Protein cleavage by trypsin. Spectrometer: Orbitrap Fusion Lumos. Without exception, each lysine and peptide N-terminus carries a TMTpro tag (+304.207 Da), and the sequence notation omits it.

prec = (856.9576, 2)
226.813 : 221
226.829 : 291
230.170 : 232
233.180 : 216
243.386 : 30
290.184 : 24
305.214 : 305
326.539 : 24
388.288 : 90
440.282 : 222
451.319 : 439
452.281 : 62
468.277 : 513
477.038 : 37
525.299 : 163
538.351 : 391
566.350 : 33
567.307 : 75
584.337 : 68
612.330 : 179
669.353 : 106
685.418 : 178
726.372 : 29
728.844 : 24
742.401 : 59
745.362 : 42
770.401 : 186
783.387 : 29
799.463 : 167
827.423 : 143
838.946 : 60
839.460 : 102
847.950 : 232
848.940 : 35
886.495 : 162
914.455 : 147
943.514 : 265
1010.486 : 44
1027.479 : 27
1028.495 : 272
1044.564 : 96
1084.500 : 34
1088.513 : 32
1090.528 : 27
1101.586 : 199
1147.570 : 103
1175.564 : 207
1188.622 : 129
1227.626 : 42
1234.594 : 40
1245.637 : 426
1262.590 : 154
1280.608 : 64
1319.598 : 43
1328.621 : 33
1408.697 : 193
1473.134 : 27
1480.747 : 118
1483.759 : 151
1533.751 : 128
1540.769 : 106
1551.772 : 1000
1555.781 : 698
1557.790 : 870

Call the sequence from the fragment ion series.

With m/z 856.9576 and charge 2+, the precursor has a neutral mass of 1711.901 Da.

The y ladder begins at 19.018 (water plus a proton) and is read from the C-terminus:
y1 451.319: +432.301 = K(+304.21)
y2 538.351: +87.032 = S
y3 685.418: +147.067 = F
y4 799.463: +114.045 = N
y5 886.495: +87.032 = S
y6 943.514: +57.019 = G
y7 1044.564: +101.050 = T
y8 1101.586: +57.022 = G
y9 1188.622: +87.036 = S
y10 1245.637: +57.015 = G
Step from the last y ion to MH+: 467.27 = Y with the terminal +304.21

From the N-terminus, the b series, with one proton (1.007) as its origin:
b1 468.277: +467.270 = Y with the terminal +304.21
b2 525.299: +57.022 = G
b3 612.330: +87.031 = S
b4 669.353: +57.023 = G
b5 770.401: +101.048 = T
b6 827.423: +57.022 = G
b7 914.455: +87.032 = S
b8 1028.495: +114.040 = N
b9 1175.564: +147.069 = F
b10 1262.590: +87.026 = S
End of the b ladder to MH+ - H2O: 432.31 = K(+304.21)

The peptide that matches is YGSGTGSNFSK, with a calculated mass of 1711.903 Da.

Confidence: confident, 99%
Interpreted peaks: {"whole tag": 305.214, "a1": 440.282, "y1": 451.319, "b1": 468.277, "b2": 525.299, "y2": 538.351, "a3": 584.337, "b3": 612.330, "b4": 669.353, "y3": 685.418, "a5": 742.401, "b5": 770.401, "y4": 799.463, "b6": 827.423, "p-H2O++": 847.950, "y5": 886.495, "b7": 914.455, "y6": 943.514, "b8-H2O": 1010.486, "b8": 1028.495, "y7": 1044.564, "y8": 1101.586, "a9": 1147.570, "b9": 1175.564, "y9": 1188.622, "y10-H2O": 1227.626, "a10": 1234.594, "y10": 1245.637, "b10": 1262.590}